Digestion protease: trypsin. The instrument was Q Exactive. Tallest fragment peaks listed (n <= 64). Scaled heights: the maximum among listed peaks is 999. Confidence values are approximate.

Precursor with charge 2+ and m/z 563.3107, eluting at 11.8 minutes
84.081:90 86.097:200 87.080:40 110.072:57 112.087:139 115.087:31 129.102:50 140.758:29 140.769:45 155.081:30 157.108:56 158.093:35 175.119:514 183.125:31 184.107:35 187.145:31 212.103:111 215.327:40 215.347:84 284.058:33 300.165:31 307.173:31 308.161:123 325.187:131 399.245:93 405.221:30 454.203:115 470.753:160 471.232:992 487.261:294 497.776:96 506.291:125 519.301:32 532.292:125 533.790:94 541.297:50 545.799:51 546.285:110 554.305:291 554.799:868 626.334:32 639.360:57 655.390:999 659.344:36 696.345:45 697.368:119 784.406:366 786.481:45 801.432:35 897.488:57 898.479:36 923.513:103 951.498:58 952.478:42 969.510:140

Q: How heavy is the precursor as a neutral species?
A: 1124.607 Da; that is (m/z − 1.00728) times 2.

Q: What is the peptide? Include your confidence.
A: RAQDPQLAAR (high, 95%)

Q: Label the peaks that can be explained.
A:
mz,ion
86.097,immonium L/I
112.087,immonium R-NH3
157.108,y1-H2O
158.093,y1-NH3
175.119,y1
300.165,y3-NH3
405.221,b7++
454.203,b4-NH3
471.232,b4
554.305,parent-H2O++
554.799,parent-NH3++
655.390,y6
696.345,b6
898.479,y8
923.513,a9
951.498,b9
952.478,y9-NH3
969.510,y9

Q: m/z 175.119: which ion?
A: m/z 175.119 corresponds to y1, i.e. the last residue (R), charge 1+.

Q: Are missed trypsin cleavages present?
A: The peptide has 1, after R1.

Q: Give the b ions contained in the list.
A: b4, b6, b7 and b9.

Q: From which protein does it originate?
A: non-specific serine/threonine protein kinase (FRAAL4943, Q0RG05), residues 559 to 568.